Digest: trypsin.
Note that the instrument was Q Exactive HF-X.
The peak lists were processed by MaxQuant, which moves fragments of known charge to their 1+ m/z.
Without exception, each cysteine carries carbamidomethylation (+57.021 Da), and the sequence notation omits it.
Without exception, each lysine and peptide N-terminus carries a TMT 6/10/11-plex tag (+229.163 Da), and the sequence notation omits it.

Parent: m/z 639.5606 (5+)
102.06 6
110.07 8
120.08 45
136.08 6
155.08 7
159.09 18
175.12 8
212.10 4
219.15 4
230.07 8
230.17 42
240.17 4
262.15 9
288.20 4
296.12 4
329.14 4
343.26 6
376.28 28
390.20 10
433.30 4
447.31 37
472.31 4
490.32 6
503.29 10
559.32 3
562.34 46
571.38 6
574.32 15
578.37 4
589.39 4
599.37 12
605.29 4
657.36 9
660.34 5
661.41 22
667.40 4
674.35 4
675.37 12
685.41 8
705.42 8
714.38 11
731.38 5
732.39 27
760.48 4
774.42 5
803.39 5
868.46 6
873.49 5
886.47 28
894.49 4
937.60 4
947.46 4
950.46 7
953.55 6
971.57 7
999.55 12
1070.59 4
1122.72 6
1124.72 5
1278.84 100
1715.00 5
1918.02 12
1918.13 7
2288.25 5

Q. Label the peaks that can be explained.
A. 376.28: y1 +K | 447.31: y2 +A | 562.34: y3 +D | 661.41: y4 +V | 760.48: y5 +V | 390.20: b1 +C | 503.29: b2 +L | 574.32: b3 +A | 675.37: b4 +T | 732.39: b5 +G | 886.47: b7 +PG | 999.55: b8 +I | 1070.59: b9 +A | 1715.00: b13 | 657.36: b4-18 | 714.38: b5-18 | 868.46: b7-18 | 155.08: int(GP) | 212.10: int(GPG) | 102.06: E immonium | 120.08: F immonium | 230.17: intact tag

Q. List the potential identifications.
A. CLATGPGIASTVKTGEEVGFVVDAK
How sure: secure, 99%
Other candidates: none

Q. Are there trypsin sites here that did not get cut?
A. The sequence shows 1: after K13.

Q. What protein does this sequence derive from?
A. Filamin-B (FLNB, O75369), residues 1617 to 1641.

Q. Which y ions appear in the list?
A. y1, y2, y3, y4 and y5.